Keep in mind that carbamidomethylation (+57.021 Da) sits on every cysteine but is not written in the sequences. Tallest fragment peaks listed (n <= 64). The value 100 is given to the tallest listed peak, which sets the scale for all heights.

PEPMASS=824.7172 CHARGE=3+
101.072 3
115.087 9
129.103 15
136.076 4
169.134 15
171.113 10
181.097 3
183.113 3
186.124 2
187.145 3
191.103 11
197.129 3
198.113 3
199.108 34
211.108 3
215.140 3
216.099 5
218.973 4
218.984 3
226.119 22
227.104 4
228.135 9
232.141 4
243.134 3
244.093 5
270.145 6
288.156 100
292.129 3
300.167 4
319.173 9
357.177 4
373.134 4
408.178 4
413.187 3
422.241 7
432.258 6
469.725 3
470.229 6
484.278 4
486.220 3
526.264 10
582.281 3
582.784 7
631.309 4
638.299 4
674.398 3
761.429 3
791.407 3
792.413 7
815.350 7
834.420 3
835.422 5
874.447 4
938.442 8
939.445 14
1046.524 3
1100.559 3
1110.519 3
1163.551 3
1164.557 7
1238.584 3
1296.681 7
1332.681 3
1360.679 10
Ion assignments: 232.141 is y2; 319.173 is y3; 432.258 is y4; 674.398 is y5; 761.429 is y6; 1110.519 is y9; 1238.584 is y10; 228.135 is b2; 357.177 is b3; 486.220 is b4; 1046.524 is y9-CH4SO; 211.108 is b2-NH3; 582.281 is b5-NH3; 101.072 is Imm-Q; 136.076 is Imm-Y
Putative IDs:
* INEELESQYQQSM(ox)DSK(gg)LSGR, probable
Elemental formula: C100H162N30O41S | Explained intensity: 13%

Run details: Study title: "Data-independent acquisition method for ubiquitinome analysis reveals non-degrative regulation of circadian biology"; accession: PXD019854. The sample comes from Homo sapiens. Sample conditions: strain: U2OS; material: cells; treatment: MG132 (proteasome inhibitor); dose: 10 µM; time: 4 h; medium: DMEM with 10% fetal bovine serum; extract: diGly (K-ε-GG) antibody enrichment; fraction: pool P2. Proteins were proteolysed with trypsin. Fragmentation: HCD; instrument: Q Exactive.